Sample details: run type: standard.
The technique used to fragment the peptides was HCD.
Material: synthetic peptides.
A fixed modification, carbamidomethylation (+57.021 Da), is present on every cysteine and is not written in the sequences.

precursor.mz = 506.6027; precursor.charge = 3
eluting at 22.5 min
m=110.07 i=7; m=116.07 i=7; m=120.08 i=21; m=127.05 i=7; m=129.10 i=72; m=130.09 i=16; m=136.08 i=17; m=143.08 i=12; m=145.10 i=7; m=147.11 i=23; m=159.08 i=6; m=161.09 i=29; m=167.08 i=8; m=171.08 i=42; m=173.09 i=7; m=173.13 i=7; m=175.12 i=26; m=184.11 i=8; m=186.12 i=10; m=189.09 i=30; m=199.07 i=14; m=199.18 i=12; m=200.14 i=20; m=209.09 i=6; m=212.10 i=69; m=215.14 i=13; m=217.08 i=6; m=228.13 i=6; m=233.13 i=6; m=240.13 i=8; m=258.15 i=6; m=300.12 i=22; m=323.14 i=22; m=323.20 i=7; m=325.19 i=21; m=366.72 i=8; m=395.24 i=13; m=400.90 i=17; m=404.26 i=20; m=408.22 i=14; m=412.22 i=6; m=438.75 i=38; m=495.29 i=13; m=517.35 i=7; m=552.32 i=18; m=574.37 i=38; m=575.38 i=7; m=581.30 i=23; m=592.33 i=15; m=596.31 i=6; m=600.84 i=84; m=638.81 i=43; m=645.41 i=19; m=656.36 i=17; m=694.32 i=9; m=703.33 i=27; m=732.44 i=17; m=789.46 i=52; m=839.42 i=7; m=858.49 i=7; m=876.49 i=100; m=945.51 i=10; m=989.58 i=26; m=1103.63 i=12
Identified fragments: SA internal = 159.08, a_2 = 161.09, b_2-H2O = 171.08, y_1 = 175.12, PN-CO internal = 184.11, b_2 = 189.09, SE-H2O internal = 199.07, NI-CO internal = 200.14, PN internal = 212.10, IT internal = 215.14, SE internal = 217.08, NI internal = 228.13, ISG-H2O internal = 240.13, ISG internal = 258.15, b_3-H2O = 300.12, y_6++ = 323.20, PNI internal = 325.19, y_7++ = 366.72, y_8++ = 395.24, y_12+++ = 400.90, y_3 = 404.26, PNIS internal = 412.22, y_9++ = 438.75, y_10++ = 495.29, y_4 = 517.35, y_11++ = 552.32, y_5 = 574.37, y_12-NH3++ = 592.33, y_12++ = 600.84, y_6 = 645.41, y_13-H2O++ = 656.36, y_7 = 732.44, y_8 = 789.46, y_9-H2O = 858.49, y_9 = 876.49, y_10 = 989.58, y_11 = 1103.63
Likeliest peptide: TSEPNISGSAGITKR
How sure: confident
Competing matches: none
PTMs: none | Error: +1.1 ppm | Intensity explained: 68% | Order not shown by the fragments: T1-S2, T13-K14